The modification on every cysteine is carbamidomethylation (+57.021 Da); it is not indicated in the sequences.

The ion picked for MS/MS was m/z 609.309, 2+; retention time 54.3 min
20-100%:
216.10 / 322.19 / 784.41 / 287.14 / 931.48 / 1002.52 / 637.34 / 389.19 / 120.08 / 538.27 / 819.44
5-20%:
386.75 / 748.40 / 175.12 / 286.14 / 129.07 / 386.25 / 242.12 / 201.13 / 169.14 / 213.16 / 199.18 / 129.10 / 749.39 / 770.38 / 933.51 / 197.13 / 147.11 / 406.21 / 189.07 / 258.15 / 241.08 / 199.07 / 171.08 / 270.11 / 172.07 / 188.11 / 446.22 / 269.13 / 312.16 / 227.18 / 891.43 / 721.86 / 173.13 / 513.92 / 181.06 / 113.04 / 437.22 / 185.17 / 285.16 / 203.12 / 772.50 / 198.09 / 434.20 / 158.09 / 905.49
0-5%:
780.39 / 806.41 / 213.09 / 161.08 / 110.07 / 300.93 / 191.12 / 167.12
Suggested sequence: TNAFFVTDFR - 99%
Modified residues: none | Matched intensity: 60% | Protein: Xaa-Pro peptidase family protein (RAK27_06660, A0AAW9JXH0) | Protein's organism: Carnobacterium maltaromaticum | Stretches of unproven order: T1-N2
Assignments:
216.10,b2
322.19,y2
784.41,y6
287.14,b3
931.48,y7
1002.52,y8
637.34,y5
120.08,immonium F
538.27,y4
175.12,y1
201.13,int(VT)
199.07,b2-NH3
270.11,b3-NH3
188.11,a2
269.13,b3-H2O
173.13,int(VT-CO)
437.22,y3
198.09,b2-H2O
158.09,y1-NH3

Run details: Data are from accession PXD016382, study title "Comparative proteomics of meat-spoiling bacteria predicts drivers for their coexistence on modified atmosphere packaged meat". Conditions of this sample: material: bacterial cells; medium: meat simulation medium; time: exponential growth phase. The proteins had been digested by trypsin. How were the spectra acquired? On Q Exactive HF-X, using HCD.